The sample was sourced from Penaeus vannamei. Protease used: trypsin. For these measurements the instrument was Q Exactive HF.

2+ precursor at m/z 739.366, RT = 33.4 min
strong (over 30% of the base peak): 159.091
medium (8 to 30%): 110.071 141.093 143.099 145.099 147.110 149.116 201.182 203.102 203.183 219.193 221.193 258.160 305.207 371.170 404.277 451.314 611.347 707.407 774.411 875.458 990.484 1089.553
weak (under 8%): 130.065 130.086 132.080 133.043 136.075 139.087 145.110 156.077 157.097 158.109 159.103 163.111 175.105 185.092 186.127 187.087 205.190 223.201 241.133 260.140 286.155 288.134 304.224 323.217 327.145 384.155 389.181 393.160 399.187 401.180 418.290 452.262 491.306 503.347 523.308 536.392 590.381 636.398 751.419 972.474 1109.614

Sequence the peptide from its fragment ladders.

Precursor: m/z 739.366; charge: 2+; neutral mass: 1476.717 Da.

Reading from the C-terminal end, the y series starts at water plus a proton (19.018):
y1 451.314: +432.296 = K(+304.21)
y2 611.347: +160.033 = C(+57.02)
y3 774.411: +163.064 = Y
y4 875.458: +101.047 = T
y5 990.484: +115.026 = D
y6 1089.553: +99.069 = V
From the final y ion to the full peptide (MH+): 388.17 = a gap that this step does not resolve

The b ladder begins at 1.007 (a proton) and is read from the N-terminus:
b2 203.102: +202.095 = a gap consistent with A + M, or T + T
b3 389.181: +186.079 = W

Combined: [202.095]WVDTYC[Carbamidomethyl]K[iTRAQ8plex]. These steps give only the mass of each gap.

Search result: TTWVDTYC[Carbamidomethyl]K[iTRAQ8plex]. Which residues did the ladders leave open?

TT weighs 202.095, for the gap of 202.095.
Peptide mass: 1476.723 Da (calculated).

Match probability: 99%
Fragment ions: immonium C(cam) = 133.043; immonium Y = 136.075; immonium W = 159.091; a2 = 175.105; b2-H2O = 185.092; b2 = 203.102; internal-WV-CO = 258.160; internal-TW-CO = 260.140; internal-WV = 286.155; internal-TW = 288.134; b3-H2O = 371.170; b3 = 389.181; internal-WVD = 401.180; y1 = 451.314; y2 = 611.347; y3 = 774.411; y4 = 875.458; y5-H2O = 972.474; y5 = 990.484; y6 = 1089.553